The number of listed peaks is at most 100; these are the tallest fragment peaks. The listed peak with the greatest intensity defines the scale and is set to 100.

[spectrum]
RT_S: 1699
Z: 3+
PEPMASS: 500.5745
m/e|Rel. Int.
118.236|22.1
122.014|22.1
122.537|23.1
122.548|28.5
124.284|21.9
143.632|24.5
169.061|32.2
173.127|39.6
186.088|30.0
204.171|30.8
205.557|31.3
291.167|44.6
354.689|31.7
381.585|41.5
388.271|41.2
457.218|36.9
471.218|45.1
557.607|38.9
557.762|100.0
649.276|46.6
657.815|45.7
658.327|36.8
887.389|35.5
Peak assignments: [(169.061, "b(2)-NH3"), (186.088, "b(2)"), (291.167, "y(3)"), (557.762, "y(10)++"), (649.276, "y(6)"), (657.815, "y(12)++"), (887.389, "y(8)")]
Ranked matches:
1) ANTVVQTHNEDSGK | 0.90
PTMs: none; Calculated mass: 1498.7012 Da; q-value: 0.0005; Observed mass: 1498.702 Da

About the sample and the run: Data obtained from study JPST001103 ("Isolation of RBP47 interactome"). Source species: Arabidopsis thaliana. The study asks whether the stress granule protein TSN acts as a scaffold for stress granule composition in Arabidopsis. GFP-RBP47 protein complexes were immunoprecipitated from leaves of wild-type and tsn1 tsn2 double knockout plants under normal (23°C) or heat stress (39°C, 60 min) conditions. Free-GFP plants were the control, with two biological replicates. Conditions of this sample: material: leaf; extract: anti-GFP immunoprecipitate, on-bead tryptic digest. The protease used was trypsin. The experiment used LTQ Orbitrap as its mass spectrometer.